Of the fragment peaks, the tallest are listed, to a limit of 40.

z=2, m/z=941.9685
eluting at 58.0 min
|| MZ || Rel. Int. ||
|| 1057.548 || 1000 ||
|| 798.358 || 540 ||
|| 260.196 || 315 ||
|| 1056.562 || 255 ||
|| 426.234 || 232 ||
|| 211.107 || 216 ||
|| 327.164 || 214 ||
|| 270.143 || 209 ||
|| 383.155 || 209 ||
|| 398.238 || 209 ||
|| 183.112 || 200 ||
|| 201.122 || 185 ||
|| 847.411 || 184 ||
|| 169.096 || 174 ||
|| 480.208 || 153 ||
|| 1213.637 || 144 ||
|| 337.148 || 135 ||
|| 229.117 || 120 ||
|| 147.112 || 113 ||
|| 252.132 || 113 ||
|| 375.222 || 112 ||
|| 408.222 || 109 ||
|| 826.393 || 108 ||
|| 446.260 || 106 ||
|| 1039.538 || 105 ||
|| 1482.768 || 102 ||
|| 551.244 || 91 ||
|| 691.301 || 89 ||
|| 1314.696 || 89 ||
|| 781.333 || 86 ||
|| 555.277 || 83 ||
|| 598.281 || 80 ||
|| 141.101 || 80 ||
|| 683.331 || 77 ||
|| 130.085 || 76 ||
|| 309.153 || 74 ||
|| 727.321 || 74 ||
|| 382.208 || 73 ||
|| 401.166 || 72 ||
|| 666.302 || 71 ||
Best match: EVGDPATGVPIGNTEAN(+0.98)LK
Reliability: 99%
Molecular formula: C80H131N21O31 | Monoisotopic mass: 1881.9320 Da | Explained intensity: 70% | Bond coverage: 11 of 18 | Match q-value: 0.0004 | Protein: Rubrerythrin (rbr, A0A0K2GJA4) | Location: 67-85 | Measured neutral mass: 1881.922 Da | Stretches of unproven order: E1-V2, G3-D4, P5-A6, P10-I11, G12-E15
Annotated peaks: 130.085 y1-NH3, 141.101 internal-PA-CO, 147.112 y1, 169.096 internal-PA, 201.122 a2, 211.107 b2-H2O, 229.117 b2, 252.132 internal-PAT-H2O, 260.196 y2, 270.143 internal-PAT, 327.164 internal-PATG, 375.222 y3, 382.208 internal-PIGN, 383.155 b4-H2O, 401.166 b4, 426.234 internal-PATGV, 446.260 y4, 480.208 b5-H2O, 551.244 b6-H2O, 727.321 b8, 826.393 b9, 847.411 y8, 1039.538 y10-H2O, 1057.548 y10, 1213.637 y12, 1314.696 y13, 1482.768 y15

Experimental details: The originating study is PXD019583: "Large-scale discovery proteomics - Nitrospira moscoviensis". Species of origin: Nitrospira moscoviensis. Sample conditions: run type: fraction series; strain: M-1; genome: NZ_CP011801.1; material: cells; medium: NOB mineral salts medium with nitrite; setting: membrane bioreactor, steady state; extract: soluble protein fraction, high pH reversed-phase fractionated; fraction: high pH fraction 2. Digest: trypsin. Recorded on Q Exactive.